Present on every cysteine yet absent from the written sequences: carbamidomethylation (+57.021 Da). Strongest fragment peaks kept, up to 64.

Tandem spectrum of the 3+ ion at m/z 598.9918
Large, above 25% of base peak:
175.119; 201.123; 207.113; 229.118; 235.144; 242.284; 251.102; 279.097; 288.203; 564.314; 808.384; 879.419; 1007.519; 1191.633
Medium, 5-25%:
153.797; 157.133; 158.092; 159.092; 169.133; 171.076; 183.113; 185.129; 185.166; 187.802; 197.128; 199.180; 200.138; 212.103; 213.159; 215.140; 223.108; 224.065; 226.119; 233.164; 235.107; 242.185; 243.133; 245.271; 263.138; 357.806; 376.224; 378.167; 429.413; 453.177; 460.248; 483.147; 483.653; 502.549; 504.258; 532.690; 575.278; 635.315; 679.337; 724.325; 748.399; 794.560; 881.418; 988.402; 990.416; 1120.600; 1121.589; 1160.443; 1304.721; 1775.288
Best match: LDYVLALKAEDFLER
Conf.: confident
Lower-ranked matches: nothing close
Formula: C83H131N19O25
Calculated mass: 1793.9564 Da
Error: -1.5 ppm
Share of listed intensity explained: 37%
Backbone bonds with an ion: 10 of 14
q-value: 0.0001
Source protein: Uncharacterized protein (MMYC01_208325, A0A175VY99)
Position in protein: 91-105
Stretches of unproven order: L1-D2, Y3-V4, F12-E14
What each peak is: 175.119: y(1) | 564.314: y(4) | 679.337: y(5) | 808.384: y(6) | 879.419: y(7) | 1007.519: y(8) | 504.258: y(8)(2+) | 1120.600: y(9) | 1191.633: y(10) | 1304.721: y(11) | 229.118: b(2) | 158.092: y(1)-17 | 201.123: a(2) | 376.224: int. YVL | 378.167: int. DYV

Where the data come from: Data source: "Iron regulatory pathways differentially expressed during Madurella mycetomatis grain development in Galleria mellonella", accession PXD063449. Sample from Madurella mycetomatis. Sample conditions: strain: MM55; material: mycelia; treatment: iron limitation; time: 7 days; medium: iron-deplete yeast nitrogen base with glucose and glutamine, pH 6.5; extract: SDS lysate, FASP tryptic digest. Protease used: trypsin. The fragmentation method was HCD, and the measurements were made on Q Exactive.